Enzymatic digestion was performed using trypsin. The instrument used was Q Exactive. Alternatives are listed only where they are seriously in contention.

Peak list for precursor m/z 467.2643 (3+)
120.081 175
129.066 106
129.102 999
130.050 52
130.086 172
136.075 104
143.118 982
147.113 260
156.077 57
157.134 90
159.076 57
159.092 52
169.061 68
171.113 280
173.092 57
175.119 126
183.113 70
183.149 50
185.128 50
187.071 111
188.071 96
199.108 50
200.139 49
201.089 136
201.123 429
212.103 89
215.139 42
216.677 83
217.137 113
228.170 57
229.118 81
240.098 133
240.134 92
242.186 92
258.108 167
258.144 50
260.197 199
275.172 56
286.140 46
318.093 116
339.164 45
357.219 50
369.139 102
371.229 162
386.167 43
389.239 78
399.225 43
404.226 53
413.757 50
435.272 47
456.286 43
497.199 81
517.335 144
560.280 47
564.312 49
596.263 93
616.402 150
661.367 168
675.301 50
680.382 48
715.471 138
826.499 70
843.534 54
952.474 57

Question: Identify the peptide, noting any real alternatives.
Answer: AVEGAEQVVKEIK
Probability: 99%
Other contenders: none found

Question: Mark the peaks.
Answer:
  129.10 y1-H2O+
  130.09 y1-NH3+
  143.12 a2+
  147.11 y1+
  171.11 b2+
  240.10 int EGA-H2O
  242.19 y2-H2O+
  258.11 int EGA
  260.20 y2+
  286.14 int VEG
  339.16 b4-H2O+
  371.23 y3-H2O+
  386.17 int GAEQ
  389.24 y3+
  413.76 y7-NH3++
  517.34 y4+
  616.40 y5+
  715.47 y6+
  826.50 y7-NH3+
  843.53 y7+

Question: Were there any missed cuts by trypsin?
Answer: The sequence shows 1: after K10.

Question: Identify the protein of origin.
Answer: 1,3,8-trihydroxynaphthalene reductase (BRM2, O93802, Alternaria alternata), residues 46 to 58; the same sequence is also encoded elsewhere (other genes: 2).

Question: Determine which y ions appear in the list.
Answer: y1, y2, y3, y4, y5, y6 and y7.

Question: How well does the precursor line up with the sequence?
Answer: The calculated m/z is 467.2646, so the error is -0.6 ppm.